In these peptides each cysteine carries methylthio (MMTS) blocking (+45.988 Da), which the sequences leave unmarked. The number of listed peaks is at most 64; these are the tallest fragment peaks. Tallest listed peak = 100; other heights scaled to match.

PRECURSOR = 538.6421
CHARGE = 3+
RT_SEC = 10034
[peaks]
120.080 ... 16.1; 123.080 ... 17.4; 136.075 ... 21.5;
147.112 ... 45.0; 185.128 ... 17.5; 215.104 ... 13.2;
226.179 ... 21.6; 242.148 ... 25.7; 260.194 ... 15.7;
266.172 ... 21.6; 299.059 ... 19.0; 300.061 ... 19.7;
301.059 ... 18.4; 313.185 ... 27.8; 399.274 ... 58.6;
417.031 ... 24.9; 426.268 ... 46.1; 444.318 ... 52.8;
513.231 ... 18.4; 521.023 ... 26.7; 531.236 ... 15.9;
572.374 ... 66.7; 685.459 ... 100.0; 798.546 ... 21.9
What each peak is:
685.459,y6
572.374,y5
444.318,y4
426.268,internal ALLQ
147.112,y1
313.185,internal LQA
242.148,internal LQ
798.546,y7
513.231,b5-H2O
185.128,internal AL
531.236,b5
260.194,y2
Best candidate: VSQDTVDALLQAILK
P(correct): 99%
Modifications: none
Intensity explained: 62%
From protein: Protein virilizer (VIR1, P53185)
Location: 17-31
Species: Saccharomyces cerevisiae
Order taken from the database: V1-T5, V6-A8, A12-I13

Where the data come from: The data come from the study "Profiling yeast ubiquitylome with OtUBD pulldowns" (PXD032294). In terms of species, the sample is from Saccharomyces cerevisiae. The sample: material: whole cell lysate, affinity pulldown eluate; medium: YPD; time: mid-exponential phase. The protease used was trypsin. Spectrometer: Q Exactive.